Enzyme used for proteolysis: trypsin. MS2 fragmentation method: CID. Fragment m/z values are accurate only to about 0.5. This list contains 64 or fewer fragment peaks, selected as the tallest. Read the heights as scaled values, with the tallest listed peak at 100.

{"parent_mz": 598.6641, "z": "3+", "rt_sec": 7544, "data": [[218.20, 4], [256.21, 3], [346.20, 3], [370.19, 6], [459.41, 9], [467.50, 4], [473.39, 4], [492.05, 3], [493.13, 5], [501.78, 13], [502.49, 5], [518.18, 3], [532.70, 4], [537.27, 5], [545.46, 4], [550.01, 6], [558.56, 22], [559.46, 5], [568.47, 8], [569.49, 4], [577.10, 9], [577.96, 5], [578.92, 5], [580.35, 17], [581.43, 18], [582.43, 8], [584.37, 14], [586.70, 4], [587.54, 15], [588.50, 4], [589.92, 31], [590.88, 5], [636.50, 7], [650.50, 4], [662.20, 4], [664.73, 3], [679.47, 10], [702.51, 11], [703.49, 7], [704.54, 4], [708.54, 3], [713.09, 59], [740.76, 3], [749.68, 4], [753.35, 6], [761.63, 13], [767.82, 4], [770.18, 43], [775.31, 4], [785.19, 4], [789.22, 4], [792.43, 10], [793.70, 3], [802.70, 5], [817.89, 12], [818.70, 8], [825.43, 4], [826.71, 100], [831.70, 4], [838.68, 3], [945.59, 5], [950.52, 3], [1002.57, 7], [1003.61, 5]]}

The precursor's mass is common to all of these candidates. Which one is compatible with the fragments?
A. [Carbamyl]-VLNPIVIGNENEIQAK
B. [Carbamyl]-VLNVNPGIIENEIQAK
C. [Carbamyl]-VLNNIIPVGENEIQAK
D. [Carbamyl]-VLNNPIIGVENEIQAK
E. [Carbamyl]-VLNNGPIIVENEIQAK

Candidate A. Ion types: b and y; matched: 21 for A, 11 for B, 11 for C, 12 for D and 12 for E.

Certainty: 85%
Fragment ions: y15++ at 826.71; y13++ at 713.09; y14++ at 770.18; y10++ at 558.56; b5 at 580.35; y9++ at 501.78; y6 at 702.51; b7 at 792.43; b6 at 679.47; y4 at 459.41; y9 at 1002.57; b3 at 370.19; y9 M+1 at 1003.61; y2 at 218.20; y3 at 346.20; b2 at 256.21